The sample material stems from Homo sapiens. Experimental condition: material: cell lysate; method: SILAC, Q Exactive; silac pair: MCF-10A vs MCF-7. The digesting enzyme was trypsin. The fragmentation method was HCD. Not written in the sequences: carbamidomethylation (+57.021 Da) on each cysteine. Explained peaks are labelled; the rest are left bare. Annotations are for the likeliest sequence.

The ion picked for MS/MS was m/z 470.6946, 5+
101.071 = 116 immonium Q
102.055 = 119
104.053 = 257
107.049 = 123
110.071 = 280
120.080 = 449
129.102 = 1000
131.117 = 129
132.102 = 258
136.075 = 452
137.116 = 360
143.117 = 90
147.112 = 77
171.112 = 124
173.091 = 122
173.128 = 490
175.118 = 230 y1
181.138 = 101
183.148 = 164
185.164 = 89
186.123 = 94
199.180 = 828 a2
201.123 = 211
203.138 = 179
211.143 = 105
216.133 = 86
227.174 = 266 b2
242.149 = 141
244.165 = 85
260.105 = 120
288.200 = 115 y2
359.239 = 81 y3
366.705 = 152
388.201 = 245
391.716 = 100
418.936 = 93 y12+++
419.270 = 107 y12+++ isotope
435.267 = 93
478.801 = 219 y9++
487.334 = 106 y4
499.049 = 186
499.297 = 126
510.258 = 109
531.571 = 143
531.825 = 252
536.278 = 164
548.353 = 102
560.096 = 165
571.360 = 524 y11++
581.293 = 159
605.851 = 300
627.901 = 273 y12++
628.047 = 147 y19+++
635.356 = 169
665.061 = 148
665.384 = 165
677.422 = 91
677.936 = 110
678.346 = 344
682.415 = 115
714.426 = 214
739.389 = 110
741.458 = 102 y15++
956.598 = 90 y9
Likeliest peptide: ILLQSKNAGAVIGKGGKNIKALR (0.90)
PTMs: none | Source protein: Heterogeneous nuclear ribonucleoprotein K (HNRNPK, P61978) | Protein positions: 47-69 | Taxon: Homo sapiens